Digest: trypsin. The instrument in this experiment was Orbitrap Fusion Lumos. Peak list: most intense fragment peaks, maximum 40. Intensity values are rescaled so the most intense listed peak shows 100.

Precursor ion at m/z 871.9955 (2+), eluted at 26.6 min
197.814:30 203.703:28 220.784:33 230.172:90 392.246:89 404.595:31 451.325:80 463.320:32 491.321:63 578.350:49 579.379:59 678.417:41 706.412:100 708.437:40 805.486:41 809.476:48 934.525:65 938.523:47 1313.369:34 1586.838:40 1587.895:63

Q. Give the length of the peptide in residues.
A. It contains 11 residues.

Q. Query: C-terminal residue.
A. K (lysine).

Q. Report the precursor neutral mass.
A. From (m/z − 1.00728) × 2 we get 1741.976 Da.

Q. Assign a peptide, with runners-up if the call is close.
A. (tmtpro)-SVSQVETEGAK(tmtpro)
Probability: 99%

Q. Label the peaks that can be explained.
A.
392.246,b1
451.325,y1
463.320,a2
491.321,b2
578.350,b3
579.379,y3
678.417,a4
706.412,b4
708.437,y4
805.486,b5
809.476,y5
934.525,b6
938.523,y6